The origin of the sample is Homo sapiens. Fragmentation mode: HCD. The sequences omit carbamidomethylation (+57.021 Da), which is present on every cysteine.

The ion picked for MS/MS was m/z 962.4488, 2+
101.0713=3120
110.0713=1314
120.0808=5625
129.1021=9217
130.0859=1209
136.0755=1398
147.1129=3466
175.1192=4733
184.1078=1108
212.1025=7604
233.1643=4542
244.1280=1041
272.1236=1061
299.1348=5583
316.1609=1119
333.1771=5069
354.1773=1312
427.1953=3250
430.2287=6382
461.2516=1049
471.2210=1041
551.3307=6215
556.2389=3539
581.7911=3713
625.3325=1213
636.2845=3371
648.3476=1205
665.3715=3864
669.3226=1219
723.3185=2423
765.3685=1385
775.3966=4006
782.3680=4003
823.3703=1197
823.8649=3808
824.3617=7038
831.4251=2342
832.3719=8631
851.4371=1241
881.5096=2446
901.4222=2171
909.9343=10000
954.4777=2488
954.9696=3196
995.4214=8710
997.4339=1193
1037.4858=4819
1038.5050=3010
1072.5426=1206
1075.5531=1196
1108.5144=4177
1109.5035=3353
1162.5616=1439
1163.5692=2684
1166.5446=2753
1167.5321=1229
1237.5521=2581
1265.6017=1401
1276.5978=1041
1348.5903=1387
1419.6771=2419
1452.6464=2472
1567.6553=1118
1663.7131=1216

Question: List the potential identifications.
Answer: FLPNSQELGNTSSSEGEK, very high, 99%

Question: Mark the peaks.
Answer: Q immonium = 101.0713, F immonium = 120.0808, y1-H2O = 129.1021, y1-NH3 = 130.0859, y1 = 147.1129, a2 = 233.1643, int PNS = 299.1348, y3 = 333.1771, int PNSQ = 427.1953, int PNSQE = 556.2389, y6 = 636.2845, int PNSQEL = 669.3226, y7 = 723.3185, y16-H2O^2 = 823.3703, y16-NH3^2 = 823.8649, y8 = 824.3617, y16^2 = 832.3719, y10 = 995.4214, y11 = 1108.5144, y12 = 1237.5521, y13-NH3 = 1348.5903, y14 = 1452.6464

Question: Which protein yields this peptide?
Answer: Transmembrane protein 131 (TMEM131, Q92545), residues 1540 to 1557.

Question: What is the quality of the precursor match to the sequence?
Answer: We calculate m/z 962.4502, so the error is -1.4 ppm.